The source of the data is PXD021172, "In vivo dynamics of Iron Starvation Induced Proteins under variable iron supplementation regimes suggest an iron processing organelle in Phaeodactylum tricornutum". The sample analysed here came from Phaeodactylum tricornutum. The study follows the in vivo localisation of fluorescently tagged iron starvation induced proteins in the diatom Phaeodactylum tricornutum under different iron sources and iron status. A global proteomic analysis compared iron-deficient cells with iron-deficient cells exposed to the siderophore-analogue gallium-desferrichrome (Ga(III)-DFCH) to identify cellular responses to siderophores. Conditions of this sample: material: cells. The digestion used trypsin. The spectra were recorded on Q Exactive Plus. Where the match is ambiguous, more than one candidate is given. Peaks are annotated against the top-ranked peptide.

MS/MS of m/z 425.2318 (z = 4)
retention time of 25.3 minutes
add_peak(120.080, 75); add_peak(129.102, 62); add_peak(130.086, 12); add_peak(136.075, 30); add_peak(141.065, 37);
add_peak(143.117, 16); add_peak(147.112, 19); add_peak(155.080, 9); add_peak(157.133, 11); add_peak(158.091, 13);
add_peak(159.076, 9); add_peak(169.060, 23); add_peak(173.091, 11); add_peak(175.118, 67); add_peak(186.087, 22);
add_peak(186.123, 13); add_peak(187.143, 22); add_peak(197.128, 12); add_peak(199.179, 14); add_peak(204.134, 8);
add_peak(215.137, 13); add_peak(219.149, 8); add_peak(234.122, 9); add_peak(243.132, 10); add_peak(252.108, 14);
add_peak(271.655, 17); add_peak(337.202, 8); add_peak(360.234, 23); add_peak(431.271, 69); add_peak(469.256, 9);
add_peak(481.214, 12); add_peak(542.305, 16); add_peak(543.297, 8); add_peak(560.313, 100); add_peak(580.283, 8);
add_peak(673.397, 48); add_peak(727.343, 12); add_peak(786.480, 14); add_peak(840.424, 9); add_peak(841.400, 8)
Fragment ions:
y1 +R 175.118
y3 +GK 360.234
y4 +A 431.271
y5 +E 560.313
y6 +L 673.397
y6 2+ 337.202
y7 +L 786.480
b2 +AN 186.087
y5-H2O 542.305
y5-H2O 2+ 271.655
b2-NH3 169.060
a2 158.091
GK internal 186.123
LE-CO internal 215.137
LE internal 243.132
HN internal 252.108
HNTQ internal 481.214
imm. F 120.080
Candidate peptides:
1) ANFVHNTQLLEAGKR	99%
Modified residues: none | Chemical formula: C74H120N24O22 | Theoretical neutral mass: 1696.9009 Da | Share of listed intensity explained: 62% | Bond coverage: 7 of 14 | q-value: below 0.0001 | Taxon: Phaeodactylum tricornutum | Precursor neutral mass: 1696.898 Da | Residues the ladder does not order: A1-N2, F3-Q8, G13-K14